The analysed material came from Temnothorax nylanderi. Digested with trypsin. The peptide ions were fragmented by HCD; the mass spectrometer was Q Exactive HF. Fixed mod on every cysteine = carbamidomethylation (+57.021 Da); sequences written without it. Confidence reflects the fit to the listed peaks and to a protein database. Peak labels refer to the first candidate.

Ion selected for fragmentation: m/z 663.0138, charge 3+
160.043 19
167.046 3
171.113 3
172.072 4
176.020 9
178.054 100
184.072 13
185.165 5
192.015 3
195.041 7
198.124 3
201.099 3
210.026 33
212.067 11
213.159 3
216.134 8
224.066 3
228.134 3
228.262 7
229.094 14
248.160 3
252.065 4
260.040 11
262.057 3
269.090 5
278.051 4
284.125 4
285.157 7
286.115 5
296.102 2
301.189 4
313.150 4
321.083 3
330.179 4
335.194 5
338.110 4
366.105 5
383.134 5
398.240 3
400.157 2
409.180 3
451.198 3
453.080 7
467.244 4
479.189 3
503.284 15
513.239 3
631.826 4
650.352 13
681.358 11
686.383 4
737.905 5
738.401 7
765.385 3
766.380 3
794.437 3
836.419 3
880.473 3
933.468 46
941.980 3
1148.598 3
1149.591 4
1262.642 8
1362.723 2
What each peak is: a2 = 201.10 | b2-NH3 = 212.07 | b2 = 229.09 | y2 = 248.16 | b3-NH3 = 269.09 | int(PAD) = 284.13 | int(GNI) = 285.16 | b3 = 286.12 | int(NSK) = 330.18 | y3 = 335.19 | b4-NH3 = 383.13 | int(GNIL) = 398.24 | b4 = 400.16 | y9²⁺ = 467.24 | y5 = 503.28 | b5 = 513.24 | y12²⁺ = 631.83 | y6 = 650.35 | y13²⁺ = 681.36 | y14²⁺ = 737.91 | y14²⁺ M+1 = 738.40 | y7 = 765.39 | y15²⁺ = 794.44 | y8 = 836.42 | y9 = 933.47 | y11 = 1148.60 | y12 = 1262.64
Candidate sequences:
1. NNGNILVNSKPADFPASTK 99%
Modified residues: none | Chemical formula: C86H139N25O29 | Explained intensity: 39% | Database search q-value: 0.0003